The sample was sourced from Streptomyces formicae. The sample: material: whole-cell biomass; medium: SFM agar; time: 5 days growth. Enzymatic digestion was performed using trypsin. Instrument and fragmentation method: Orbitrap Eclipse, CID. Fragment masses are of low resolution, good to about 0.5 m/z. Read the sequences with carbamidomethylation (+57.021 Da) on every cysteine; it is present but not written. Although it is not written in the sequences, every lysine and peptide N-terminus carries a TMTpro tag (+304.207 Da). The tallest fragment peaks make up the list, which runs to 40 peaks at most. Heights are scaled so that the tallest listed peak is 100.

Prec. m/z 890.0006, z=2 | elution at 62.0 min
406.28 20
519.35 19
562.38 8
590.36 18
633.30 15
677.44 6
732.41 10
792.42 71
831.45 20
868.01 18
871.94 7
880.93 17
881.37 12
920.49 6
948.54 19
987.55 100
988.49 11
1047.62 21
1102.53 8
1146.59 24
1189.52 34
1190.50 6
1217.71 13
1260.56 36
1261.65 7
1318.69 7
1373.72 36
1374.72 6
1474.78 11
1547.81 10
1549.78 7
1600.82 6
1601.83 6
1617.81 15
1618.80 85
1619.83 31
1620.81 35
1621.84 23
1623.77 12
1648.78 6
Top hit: TLASDGVVVATGASAR, 0.99
Mods: only the fixed ones
Chemical formula: C69[13C]7H132N20[15N]2O26
Calculated mass: 1777.9859 Da
Error: +0.4 ppm
Intensity explained: 66%
Bond coverage: 10 of 15
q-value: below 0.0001
Source protein: Ferredoxin reductase (KY5_1136c, A0A291Q3V5)
Protein positions: 103-118
Taxon: Streptomyces formicae
Precursor neutral mass: 1777.987 Da
Residues the ladder does not order: G6-V7, G12-R16
Annotation: {"y11": 987.55, "b5": 792.42, "y14": 1260.56, "y15": 1373.72, "y13": 1189.52, "b9": 1146.59, "b8": 1047.62, "b1": 406.28, "y9 or b6-H2O": 831.45, "b7": 948.54, "b2": 519.35, "b3": 590.36, "parent-H2O 2+": 880.93, "y7": 633.30, "b10": 1217.71, "y11 iso1": 988.49, "y8": 732.41, "a3": 562.38, "y12": 1102.53, "b11": 1318.69, "y14 iso1": 1261.65, "y13 iso1": 1190.50, "y15 iso1": 1374.72, "b4": 677.44, "a7": 920.49}